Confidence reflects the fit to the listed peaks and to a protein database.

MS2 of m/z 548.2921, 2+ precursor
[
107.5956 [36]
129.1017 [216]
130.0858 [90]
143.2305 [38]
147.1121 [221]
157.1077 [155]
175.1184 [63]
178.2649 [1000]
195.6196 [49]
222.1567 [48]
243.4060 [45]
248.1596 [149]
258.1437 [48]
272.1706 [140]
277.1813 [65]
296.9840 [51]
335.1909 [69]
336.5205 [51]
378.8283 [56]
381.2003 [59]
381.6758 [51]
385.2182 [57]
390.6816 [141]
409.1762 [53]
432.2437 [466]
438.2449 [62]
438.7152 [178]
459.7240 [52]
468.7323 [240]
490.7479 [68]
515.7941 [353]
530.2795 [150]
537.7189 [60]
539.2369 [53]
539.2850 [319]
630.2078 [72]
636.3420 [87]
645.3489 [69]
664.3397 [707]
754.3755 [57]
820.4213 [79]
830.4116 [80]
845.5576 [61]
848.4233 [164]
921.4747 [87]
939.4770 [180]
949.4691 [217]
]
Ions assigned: y1-H2O at 129.1017; y1-NH3 at 130.0858; y1 at 147.1121; y2 at 248.1596; y3 at 335.1909; b7^2 at 381.2003; y4 at 432.2437; b4 at 438.2449; parent-H2O^2 at 539.2850; a6 at 636.3420; b6 at 664.3397; b8-H2O at 830.4116; b8 at 848.4233; a9 at 921.4747; y9 at 939.4770; b9 at 949.4691
Assignment: RPPSPEPSTK - confident, 99%
Mods: none; Calculated monoisotopic mass: 1094.5720 Da; Precursor mass error: -2.2 ppm; Cleavages seen: 6 of 9; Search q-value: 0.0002; Source protein: Spectrin beta chain (SPTBN1, A0A2I3M122); Protein positions: 2101-2110; Observed mass: 1094.570 Da

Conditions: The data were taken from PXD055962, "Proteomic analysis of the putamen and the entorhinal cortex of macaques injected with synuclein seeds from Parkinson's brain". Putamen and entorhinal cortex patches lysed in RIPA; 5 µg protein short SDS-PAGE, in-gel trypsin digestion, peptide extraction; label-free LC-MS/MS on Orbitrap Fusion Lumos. Digestion of the proteins employed trypsin. MS/MS on Orbitrap Fusion Lumos, fragmentation by HCD.